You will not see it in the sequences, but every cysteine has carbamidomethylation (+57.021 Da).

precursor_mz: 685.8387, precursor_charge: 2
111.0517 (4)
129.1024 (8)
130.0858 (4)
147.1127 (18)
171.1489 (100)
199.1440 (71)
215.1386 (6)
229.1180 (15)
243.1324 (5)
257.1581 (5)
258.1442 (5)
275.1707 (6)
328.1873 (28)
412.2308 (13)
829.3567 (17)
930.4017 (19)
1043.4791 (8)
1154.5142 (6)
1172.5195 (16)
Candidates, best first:
  VVELTCQEHQK	99%
Modified residues: only the fixed ones; Chemical formula: C57H95N17O20S; Theoretical neutral mass: 1369.6660 Da; Explained intensity: 99%; Backbone bonds with an ion: 7 of 10; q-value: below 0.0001; From protein: 1-deoxy-D-xylulose-5-phosphate reductoisomerase (DXR2, I1MM97); Protein's organism: Glycine max
Assigned peaks:
ion	m/z
y1-H2O	129.1024
y1-NH3	130.0858
y1	147.1127
a2	171.1489
b2	199.1440
internal LT	215.1386
internal VE	229.1180
internal EL	243.1324
y2-H2O	257.1581
y2-NH3	258.1442
y2	275.1707
b3	328.1873
y3	412.2308
y6	829.3567
y7	930.4017
y8	1043.4791
y9-H2O	1154.5142
y9	1172.5195

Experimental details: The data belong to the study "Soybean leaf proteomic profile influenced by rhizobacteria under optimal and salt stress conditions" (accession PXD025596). The sample was taken from Glycine max. Soybean seeds were inoculated with the rhizobacteria Rhizobium sp. SL42, Hydrogenophaga sp. SL48, or both, with or without Bradyrhizobium japonicum, and grown under optimal or 150 mM NaCl conditions. Leaf proteomes were compared between inoculated and control plants to study growth promotion and salt stress responses. The sample: material: leaf; setting: growth chamber, vermiculite; time: 28 days after planting. Enzyme: trypsin. Analysis was carried out on Q Exactive HF.